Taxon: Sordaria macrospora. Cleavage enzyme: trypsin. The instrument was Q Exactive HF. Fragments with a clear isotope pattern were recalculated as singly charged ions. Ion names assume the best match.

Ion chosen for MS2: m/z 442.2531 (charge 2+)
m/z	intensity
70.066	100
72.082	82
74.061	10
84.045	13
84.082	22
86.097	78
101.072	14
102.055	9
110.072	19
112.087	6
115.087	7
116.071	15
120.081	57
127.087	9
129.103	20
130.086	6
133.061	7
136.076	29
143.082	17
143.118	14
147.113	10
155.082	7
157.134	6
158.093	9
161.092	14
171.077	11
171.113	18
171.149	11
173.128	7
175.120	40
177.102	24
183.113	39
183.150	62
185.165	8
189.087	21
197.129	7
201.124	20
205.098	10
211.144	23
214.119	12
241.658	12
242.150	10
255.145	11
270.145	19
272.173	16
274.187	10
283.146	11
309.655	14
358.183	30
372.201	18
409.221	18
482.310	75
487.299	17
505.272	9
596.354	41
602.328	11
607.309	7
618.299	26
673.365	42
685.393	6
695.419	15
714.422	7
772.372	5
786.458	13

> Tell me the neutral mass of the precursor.
The m/z less the proton mass (1.00728), all multiplied by 2, is 882.492 Da.

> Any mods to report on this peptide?
No reportable modification.

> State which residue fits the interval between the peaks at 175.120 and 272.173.
A gap of 97.053 fits proline (P), residue mass 97.053.

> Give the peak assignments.
175.120: y_1 +R; 272.173: y_2 +P; 482.310: y_4 +PL; 241.658: y_4^2; 596.354: y_5 +N; 695.419: y_6 +V; 189.087: b_2 +ST; 158.093: y_1-17; 255.145: y_2-17; 171.077: b_2-18; 270.145: b_3-18; 161.092: a_2; 173.128: int TV-28; 183.113: int TV-18; 183.150: int PL-28; 201.124: int TV; 211.144: int PL; 214.119: int VN; 70.066: Imm-P; 72.082: Imm-V; 74.061: Imm-T; 86.097: Imm-L/I; 112.087: Imm-R-17

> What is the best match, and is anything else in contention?
STVNPLPR - 95%

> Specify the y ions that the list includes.
y1, y2, y4, y5 and y6.